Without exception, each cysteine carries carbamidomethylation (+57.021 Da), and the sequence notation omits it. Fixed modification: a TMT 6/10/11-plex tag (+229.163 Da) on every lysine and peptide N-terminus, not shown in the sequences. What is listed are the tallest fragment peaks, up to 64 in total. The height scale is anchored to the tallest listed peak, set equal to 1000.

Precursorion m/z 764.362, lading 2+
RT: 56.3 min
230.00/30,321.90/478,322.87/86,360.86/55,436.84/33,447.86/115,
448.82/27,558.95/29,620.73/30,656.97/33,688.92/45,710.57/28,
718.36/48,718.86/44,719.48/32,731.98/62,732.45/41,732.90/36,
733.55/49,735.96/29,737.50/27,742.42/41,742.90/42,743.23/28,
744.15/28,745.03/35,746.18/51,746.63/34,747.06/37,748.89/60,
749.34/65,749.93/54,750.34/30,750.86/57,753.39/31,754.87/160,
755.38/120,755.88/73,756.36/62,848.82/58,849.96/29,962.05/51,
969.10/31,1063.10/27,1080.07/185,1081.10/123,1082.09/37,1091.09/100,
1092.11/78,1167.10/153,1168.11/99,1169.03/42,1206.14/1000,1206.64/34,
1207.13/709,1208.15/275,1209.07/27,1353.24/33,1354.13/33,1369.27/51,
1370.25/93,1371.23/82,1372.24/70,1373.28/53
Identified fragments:
| m/z | ion |
|---|---|
| 321.90 | y2 |
| 436.84 | y3 |
| 1080.07 | y9 |
| 1167.10 | y10 |
| 360.86 | b1 |
| 447.86 | b2 |
| 688.92 | b5 |
| 962.05 | b7 |
| 1091.09 | b8 |
| 1206.14 | b9 |
| 1353.24 | b10 |
| 754.87 | precursor-H2O 2+ |
| 448.82 | b2 13C |
| 1081.10 | y9 13C |
| 1092.11 | b8 13C |
| 1168.11 | y10 13C |
| 1354.13 | b10 13C |
Peptide call: MSPGSCLEDFR
Match confidence: strong
Mods: only the fixed ones; Calculated monoisotopic mass: 1526.7060 Da; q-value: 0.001; Protein match: Collagen alpha-4(IV) chain (COL4A4, P53420); Protein's organism: Homo sapiens; Precursor neutral mass: 1526.709 Da; Specificity: one end was not made by the enzyme; Residues the ladder does not order: P3-S5, C6-L7

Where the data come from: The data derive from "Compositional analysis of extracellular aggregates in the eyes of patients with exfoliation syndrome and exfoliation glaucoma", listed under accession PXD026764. Sample organism: Homo sapiens. Lens capsule and aqueous humor from cataract surgery patients with exfoliation syndrome or exfoliation glaucoma were compared with cataract controls using TMT proteomics. The aim was to define the composition of exfoliation material and find biomarkers. Recorded for this sample: material: lens capsule; fraction: 23% acetonitrile elution step. Digestion: trypsin. MS instrument: Orbitrap Fusion | fragmentation: CID. Fragment masses are of low resolution, good to about 0.5 m/z.